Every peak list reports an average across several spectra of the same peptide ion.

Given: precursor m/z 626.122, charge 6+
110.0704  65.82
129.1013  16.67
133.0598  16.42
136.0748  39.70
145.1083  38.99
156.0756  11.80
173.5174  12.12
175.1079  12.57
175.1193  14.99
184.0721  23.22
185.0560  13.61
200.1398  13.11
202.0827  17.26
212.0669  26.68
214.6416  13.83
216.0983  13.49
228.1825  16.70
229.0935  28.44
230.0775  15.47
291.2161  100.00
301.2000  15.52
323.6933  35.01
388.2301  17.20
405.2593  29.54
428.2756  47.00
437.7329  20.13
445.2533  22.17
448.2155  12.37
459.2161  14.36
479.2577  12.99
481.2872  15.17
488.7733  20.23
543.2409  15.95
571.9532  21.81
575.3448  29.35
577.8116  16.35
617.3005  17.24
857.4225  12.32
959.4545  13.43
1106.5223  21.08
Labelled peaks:
291.2161	y1
428.2756	y2
214.6416	y2²⁺
575.3448	y3
388.2301	y5²⁺
445.2533	y6²⁺
488.7733	y7²⁺
323.6933	b3²⁺
437.7329	b5²⁺
479.2577	b9³⁺
857.4225	b11²⁺
571.9532	b11³⁺
184.0721	NS-H2O internal
202.0827	NS internal
216.0983	NT internal
229.0935	NN internal
230.0775	DN internal
110.0704	immonium H
136.0748	immonium Y
145.1083	intact tag
Candidate sequences:
1. [+144.1021]-NK[+144.1021]DNNSSDK[+144.1021]YDC[+57.0215]NDDDNNNTSNSLFHK[+144.1021]	very likely, 90%
Molecular formula: C141[13C]12H235N45[15N]4O59S
Monoisotopic mass: 3750.6899 Da
Bonds covered: 10 of 26
Order not shown by the fragments: N1-D3, S6-K9, Y10-D11, C12-T20, S23-L24

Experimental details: Material from Plasmodium falciparum was analysed. Ion dissociation was performed by HCD.